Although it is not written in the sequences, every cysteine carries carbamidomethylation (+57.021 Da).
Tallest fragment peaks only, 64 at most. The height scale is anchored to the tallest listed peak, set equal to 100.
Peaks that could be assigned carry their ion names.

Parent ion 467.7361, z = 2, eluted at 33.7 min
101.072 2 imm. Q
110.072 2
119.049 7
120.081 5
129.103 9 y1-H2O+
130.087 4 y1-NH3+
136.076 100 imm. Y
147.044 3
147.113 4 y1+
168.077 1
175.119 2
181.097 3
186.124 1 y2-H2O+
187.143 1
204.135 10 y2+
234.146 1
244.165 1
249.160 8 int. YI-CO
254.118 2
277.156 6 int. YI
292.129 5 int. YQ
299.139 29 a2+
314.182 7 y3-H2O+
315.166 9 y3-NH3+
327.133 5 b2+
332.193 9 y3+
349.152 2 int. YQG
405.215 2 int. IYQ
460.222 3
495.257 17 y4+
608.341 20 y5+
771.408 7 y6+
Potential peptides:
* YYIYQGK: 99%
Modifications: none | Elemental formula: C46H63N9O12 | Error: -2.1 ppm | Share of listed intensity explained: 89% | Bonds covered: 6 of 6 | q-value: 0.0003 | Precursor neutral mass: 933.458 Da

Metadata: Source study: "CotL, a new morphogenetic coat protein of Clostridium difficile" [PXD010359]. The sample was prepared from Clostridioides difficile 630. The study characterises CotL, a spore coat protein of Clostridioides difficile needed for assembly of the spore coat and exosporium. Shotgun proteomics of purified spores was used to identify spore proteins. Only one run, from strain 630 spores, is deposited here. The peptides result from digestion with trypsin. Acquired on Q Exactive HF with HCD.